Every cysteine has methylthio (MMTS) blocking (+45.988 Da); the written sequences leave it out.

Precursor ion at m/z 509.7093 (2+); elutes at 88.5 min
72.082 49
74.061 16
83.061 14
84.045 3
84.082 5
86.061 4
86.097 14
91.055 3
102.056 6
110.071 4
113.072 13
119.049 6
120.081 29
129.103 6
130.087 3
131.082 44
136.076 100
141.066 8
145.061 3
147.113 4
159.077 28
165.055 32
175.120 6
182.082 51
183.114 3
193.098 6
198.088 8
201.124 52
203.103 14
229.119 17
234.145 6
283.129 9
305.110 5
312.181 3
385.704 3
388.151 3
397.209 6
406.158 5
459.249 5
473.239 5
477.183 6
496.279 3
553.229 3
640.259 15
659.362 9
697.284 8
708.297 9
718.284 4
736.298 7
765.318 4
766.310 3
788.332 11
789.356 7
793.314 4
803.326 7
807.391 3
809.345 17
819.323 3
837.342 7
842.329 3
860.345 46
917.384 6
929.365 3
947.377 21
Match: AQAW(+15.99)CYSK (confidence 50%); other (confidence 50%)
Marked peaks:
72.082 49 [unassigned]
74.061 16 [unassigned]
83.061 14 [unassigned]
84.045 3 [Imm-Q-NH3]
84.082 5 [Imm-K-NH3]
86.061 4 [unassigned]
86.097 14 [unassigned]
91.055 3 [unassigned]
102.056 6 [unassigned]
110.071 4 [unassigned]
113.072 13 [unassigned]
119.049 6 [unassigned]
120.081 29 [unassigned]
129.103 6 [y1-H2O]
130.087 3 [y1-NH3]
131.082 44 [unassigned]
136.076 100 [Imm-Y]
141.066 8 [unassigned]
145.061 3 [unassigned]
147.113 4 [y1]
159.077 28 [unassigned]
165.055 32 [unassigned]
175.120 6 [unassigned]
182.082 51 [unassigned]
183.114 3 [unassigned]
193.098 6 [unassigned]
198.088 8 [unassigned]
201.124 52 [unassigned]
203.103 14 [unassigned]
229.119 17 [unassigned]
234.145 6 [y2]
283.129 9 [unassigned]
305.110 5 [unassigned]
312.181 3 [unassigned]
385.704 3 [unassigned]
388.151 3 [unassigned]
397.209 6 [y3]
406.158 5 [unassigned]
459.249 5 [unassigned]
473.239 5 [unassigned]
477.183 6 [unassigned]
496.279 3 [unassigned]
553.229 3 [unassigned]
640.259 15 [unassigned]
659.362 9 [unassigned]
697.284 8 [unassigned]
708.297 9 [unassigned]
718.284 4 [unassigned]
736.298 7 [unassigned]
765.318 4 [unassigned]
766.310 3 [unassigned]
788.332 11 [unassigned]
789.356 7 [unassigned]
793.314 4 [unassigned]
803.326 7 [unassigned]
807.391 3 [unassigned]
809.345 17 [unassigned]
819.323 3 [y6]
837.342 7 [unassigned]
842.329 3 [unassigned]
860.345 46 [unassigned]
917.384 6 [unassigned]
929.365 3 [y7-H2O]
947.377 21 [y7]

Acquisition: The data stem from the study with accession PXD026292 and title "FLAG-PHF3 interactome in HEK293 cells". Sampled organism(s): Homo sapiens. Recorded for this sample: strain: HEK293T; material: cells (anti-FLAG immunoprecipitate); time: 48 h after transfection; extract: glycine eluate, trypsin digest. The sample was digested using trypsin. Fragmentation by HCD; spectra measured on Q Exactive.